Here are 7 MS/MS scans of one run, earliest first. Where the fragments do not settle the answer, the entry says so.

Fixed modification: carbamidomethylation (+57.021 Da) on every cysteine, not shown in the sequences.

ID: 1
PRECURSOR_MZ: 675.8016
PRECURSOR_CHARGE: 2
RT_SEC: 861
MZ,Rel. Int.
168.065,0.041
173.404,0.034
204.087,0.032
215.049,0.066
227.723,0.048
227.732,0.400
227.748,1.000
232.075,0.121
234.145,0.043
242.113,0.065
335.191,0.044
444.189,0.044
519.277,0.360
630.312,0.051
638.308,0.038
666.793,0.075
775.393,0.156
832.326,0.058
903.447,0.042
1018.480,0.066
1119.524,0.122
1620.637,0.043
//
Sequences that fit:
#1 ACTDQGAQPSTSK (confidence 0.99)
Backbone bonds with an ion: 7 of 12
Observed mass: 1349.589 Da
Assignments:
| m/z | ion |
|---|---|
| 232.075 | b2 |
| 234.145 | y2 |
| 335.191 | y3 |
| 519.277 | y5 |
| 630.312 | y6-NH3 |
| 666.793 | prec-H2O²⁺ |
| 775.393 | y8 |
| 832.326 | b8 |
| 903.447 | y9 |
| 1018.480 | y10 |
| 1119.524 | y11 |

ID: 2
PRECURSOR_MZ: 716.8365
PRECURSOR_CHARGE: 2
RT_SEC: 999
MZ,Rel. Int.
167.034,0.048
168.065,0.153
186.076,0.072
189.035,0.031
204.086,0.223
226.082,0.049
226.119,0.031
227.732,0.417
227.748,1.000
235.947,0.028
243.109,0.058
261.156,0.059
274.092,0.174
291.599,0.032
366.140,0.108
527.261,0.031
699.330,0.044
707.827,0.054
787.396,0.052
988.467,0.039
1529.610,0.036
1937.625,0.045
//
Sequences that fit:
#1 NQTTNSPTDNVNK (confidence 0.90)
Backbone bonds with an ion: 4 of 12
Observed mass: 1431.658 Da
Assignments:
| m/z | ion |
|---|---|
| 226.082 | b2-NH3 |
| 243.109 | b2 |
| 261.156 | y2 |
| 707.827 | prec-H2O²⁺ |
| 787.396 | y7 |
| 988.467 | y9 |

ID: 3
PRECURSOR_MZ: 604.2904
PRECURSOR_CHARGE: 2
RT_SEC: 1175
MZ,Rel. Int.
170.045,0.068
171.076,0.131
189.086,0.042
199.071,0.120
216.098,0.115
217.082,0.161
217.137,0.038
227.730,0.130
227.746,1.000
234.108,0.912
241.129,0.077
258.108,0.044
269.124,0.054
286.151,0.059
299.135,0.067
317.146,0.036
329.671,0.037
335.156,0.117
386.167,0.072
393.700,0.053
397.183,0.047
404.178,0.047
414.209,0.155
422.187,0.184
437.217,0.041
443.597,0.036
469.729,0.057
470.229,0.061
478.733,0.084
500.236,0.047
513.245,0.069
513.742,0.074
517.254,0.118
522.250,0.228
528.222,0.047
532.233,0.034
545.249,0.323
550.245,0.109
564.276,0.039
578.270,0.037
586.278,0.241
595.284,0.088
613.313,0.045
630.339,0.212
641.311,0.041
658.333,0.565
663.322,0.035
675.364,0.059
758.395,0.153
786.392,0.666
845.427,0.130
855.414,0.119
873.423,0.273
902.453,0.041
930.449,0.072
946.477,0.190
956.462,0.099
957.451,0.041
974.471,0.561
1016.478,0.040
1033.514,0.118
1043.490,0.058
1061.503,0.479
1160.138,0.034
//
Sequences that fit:
#1 REQMLQSTSQ (confidence 0.99)
Backbone bonds with an ion: 8 of 9
Observed mass: 1206.566 Da
Assignments:
| m/z | ion |
|---|---|
| 171.076 | int ST-H2O |
| 189.086 | int ST |
| 216.098 | y2-H2O |
| 217.082 | y2-NH3 |
| 234.108 | y2 |
| 258.108 | int EQ |
| 269.124 | b2-NH3 |
| 286.151 | b2 |
| 317.146 | y3-H2O |
| 329.671 | b5²⁺ |
| 335.156 | y3 |
| 393.700 | b6²⁺ |
| 397.183 | b3-NH3 |
| 404.178 | y4-H2O |
| 414.209 | b3 |
| 422.187 | y4 |
| 437.217 | b7²⁺ |
| 478.733 | b8-H2O²⁺ |
| 517.254 | a4 |
| 522.250 | b9-H2O²⁺ |
| 528.222 | b4-NH3 |
| 532.233 | y5-H2O |
| 545.249 | b4 |
| 550.245 | y5 |
| 595.284 | prec-H2O²⁺ |
| 630.339 | a5 |
| 641.311 | b5-NH3 |
| 658.333 | b5 |
| 758.395 | a6 |
| 786.392 | b6 |
| 845.427 | a7 |
| 855.414 | b7-H2O |
| 873.423 | b7 |
| 946.477 | a8 |
| 956.462 | b8-H2O |
| 957.451 | b8-NH3 |
| 974.471 | b8 |
| 1033.514 | a9 |
| 1043.490 | b9-H2O |
| 1061.503 | b9 |

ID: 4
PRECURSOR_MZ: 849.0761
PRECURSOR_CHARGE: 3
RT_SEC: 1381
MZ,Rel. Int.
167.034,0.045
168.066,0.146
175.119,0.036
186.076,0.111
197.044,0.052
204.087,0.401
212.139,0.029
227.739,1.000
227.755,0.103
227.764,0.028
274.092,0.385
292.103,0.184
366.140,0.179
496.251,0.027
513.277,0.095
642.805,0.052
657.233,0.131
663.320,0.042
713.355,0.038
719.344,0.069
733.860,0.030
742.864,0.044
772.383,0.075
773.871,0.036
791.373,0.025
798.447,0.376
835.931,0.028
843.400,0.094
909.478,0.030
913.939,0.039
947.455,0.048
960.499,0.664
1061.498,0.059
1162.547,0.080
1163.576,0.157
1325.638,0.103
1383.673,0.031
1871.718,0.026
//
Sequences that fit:
#1 TGTKPSAEPQSEAVTNVESQNTNR (confidence 0.90)
Backbone bonds with an ion: 7 of 23
Observed mass: 2544.206 Da
Assignments:
| m/z | ion |
|---|---|
| 175.119 | y1 |
| 642.805 | b13²⁺ |
| 719.344 | y6 |
| 733.860 | b15-H2O²⁺ |
| 742.864 | b15²⁺ |
| 772.383 | b8 |
| 791.373 | b16-NH3²⁺ |
| 843.400 | prec-NH3³⁺ |
| 913.939 | b18²⁺ |
| 947.455 | y8 |
| 1061.498 | y9 |
| 1162.547 | y10 |
| 1383.673 | b14 |

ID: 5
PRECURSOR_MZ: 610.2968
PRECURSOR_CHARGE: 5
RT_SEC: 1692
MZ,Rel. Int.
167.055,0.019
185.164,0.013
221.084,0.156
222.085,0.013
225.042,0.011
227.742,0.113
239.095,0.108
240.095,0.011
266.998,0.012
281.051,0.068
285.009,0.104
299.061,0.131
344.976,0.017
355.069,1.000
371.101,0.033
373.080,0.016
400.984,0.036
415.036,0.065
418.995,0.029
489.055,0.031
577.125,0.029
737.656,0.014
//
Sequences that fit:
#1 VIPSVVIEPASNHEGEEHQETTTGTETR (confidence 0.60)
Observed mass: 3046.448 Da
Assignments:
| m/z | ion |
|---|---|
| 185.164 | a2 |
| 737.656 | y20³⁺ |

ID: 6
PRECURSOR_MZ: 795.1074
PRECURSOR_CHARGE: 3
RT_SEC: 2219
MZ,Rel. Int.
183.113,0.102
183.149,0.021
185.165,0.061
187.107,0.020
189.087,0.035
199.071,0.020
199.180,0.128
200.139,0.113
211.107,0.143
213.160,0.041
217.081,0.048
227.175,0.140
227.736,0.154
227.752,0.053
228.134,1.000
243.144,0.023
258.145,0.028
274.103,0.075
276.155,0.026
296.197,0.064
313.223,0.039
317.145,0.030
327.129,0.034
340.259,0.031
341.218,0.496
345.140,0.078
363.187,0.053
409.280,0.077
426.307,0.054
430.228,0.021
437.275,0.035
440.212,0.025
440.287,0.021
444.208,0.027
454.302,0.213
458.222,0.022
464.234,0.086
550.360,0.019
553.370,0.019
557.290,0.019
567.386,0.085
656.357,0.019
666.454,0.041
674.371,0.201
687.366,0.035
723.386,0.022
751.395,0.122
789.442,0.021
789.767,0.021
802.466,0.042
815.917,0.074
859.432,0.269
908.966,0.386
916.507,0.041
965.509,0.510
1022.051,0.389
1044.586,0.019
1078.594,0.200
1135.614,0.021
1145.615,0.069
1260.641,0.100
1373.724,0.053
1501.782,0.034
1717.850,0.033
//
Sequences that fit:
#1 LNIIIVSEGAIDTQNKPITSEK (confidence 0.99)
Backbone bonds with an ion: 17 of 21
Observed mass: 2382.300 Da
Assignments:
| m/z | ion |
|---|---|
| 185.165 | int IV-CO |
| 187.107 | int VS |
| 189.087 | int TS |
| 199.071 | int SE-H2O |
| 199.180 | int II-CO |
| 200.139 | a2 |
| 211.107 | b2-NH3 |
| 213.160 | int IV |
| 217.081 | int SE |
| 227.175 | int II |
| 228.134 | b2 |
| 243.144 | int NK |
| 258.145 | y2-H2O |
| 274.103 | int SEG |
| 276.155 | y2 |
| 313.223 | a3 |
| 327.129 | int DTQ-H2O |
| 340.259 | int III |
| 341.218 | b3 |
| 345.140 | int DTQ |
| 363.187 | y3 |
| 426.307 | a4 |
| 437.275 | b4-NH3 |
| 440.287 | int KPIT |
| 454.302 | b4 |
| 458.222 | int IDTQ |
| 464.234 | y4 |
| 550.360 | b5-NH3 |
| 567.386 | b5 |
| 656.357 | y6-H2O |
| 666.454 | b6 |
| 674.371 | y6 |
| 687.366 | y12²⁺ |
| 751.395 | y14²⁺ |
| 802.466 | y7 |
| 815.917 | y15²⁺ |
| 859.432 | y16²⁺ |
| 908.966 | y17²⁺ |
| 916.507 | y8 |
| 965.509 | y18²⁺ |
| 1022.051 | y19²⁺ |
| 1078.594 | y20²⁺ |
| 1135.614 | y21²⁺ |
| 1145.615 | y10 |
| 1260.641 | y11 |
| 1373.724 | y12 |
| 1501.782 | y14 |
| 1717.850 | y16 |

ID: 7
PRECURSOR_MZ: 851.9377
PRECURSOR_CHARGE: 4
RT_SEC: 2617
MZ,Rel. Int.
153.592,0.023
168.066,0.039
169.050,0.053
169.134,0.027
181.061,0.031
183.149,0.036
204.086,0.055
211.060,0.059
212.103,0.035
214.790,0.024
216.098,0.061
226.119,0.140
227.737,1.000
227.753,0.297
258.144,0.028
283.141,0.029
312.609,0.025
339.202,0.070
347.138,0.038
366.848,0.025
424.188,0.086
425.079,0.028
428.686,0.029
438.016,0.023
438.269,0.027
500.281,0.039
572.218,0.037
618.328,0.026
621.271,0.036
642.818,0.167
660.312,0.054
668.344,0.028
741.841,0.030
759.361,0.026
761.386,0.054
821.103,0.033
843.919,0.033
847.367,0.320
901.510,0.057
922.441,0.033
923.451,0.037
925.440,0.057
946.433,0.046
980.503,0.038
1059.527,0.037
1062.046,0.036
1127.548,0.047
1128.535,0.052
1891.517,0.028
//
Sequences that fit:
#1 AASAFFTYVSLNQEGKPLPVPQLVPETEDEK (confidence 0.60)
Observed mass: 3403.722 Da
Assignments:
| m/z | ion |
|---|---|
| 212.103 | b3-H2O |
| 258.144 | y2-H2O |
| 283.141 | b4-H2O |
| 339.202 | int PQL |
| 424.188 | y7²⁺ |
| 438.269 | int VPQL |
| 572.218 | int PETED |
| 621.271 | y5 |
| 642.818 | y11²⁺ |
| 847.367 | y7 |
| 946.433 | y8 |
| 1059.527 | y9 |

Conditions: Digestion enzyme: trypsin. Spectra were acquired by HCD fragmentation.